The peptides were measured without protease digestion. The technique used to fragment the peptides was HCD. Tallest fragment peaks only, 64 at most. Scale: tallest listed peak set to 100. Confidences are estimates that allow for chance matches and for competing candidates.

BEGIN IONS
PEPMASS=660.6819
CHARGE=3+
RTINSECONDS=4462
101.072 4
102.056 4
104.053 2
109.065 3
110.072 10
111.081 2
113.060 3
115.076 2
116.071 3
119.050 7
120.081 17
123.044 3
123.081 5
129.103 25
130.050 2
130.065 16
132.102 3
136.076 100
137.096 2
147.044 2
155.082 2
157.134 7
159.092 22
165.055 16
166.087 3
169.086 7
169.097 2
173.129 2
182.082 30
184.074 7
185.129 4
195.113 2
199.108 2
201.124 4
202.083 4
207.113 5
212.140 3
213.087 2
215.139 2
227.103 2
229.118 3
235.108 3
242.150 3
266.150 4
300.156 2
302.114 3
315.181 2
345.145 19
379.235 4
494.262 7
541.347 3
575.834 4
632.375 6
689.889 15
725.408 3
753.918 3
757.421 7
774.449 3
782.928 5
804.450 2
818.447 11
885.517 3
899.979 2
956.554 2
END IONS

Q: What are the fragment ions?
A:
y1 +Y	182.082
y2 +Y	345.145
b5	541.347
b7 +SE	757.421
b8 +K	885.517
b11++ +PPA	575.834
b12++ +I	632.375
b13++ +D	689.889
b14++ +W	782.928
b15++ +A	818.447
b16++ +Y	899.979
LA-CO internal	157.134
PA internal	169.097
SL-CO internal	173.129
LA internal	185.129
PP internal	195.113
SL internal	201.124
AY-CO internal	207.113
ID internal	229.118
AY internal	235.108
PPA internal	266.150
AID internal	300.156
DW internal	302.114
PPAI internal	379.235
PPAID internal	494.262
imm(E)	102.056
imm(Y)	136.076
imm(W)	159.092

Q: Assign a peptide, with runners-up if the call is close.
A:
1. RLASLSEKPPAIDWAYY (confidence 0.99)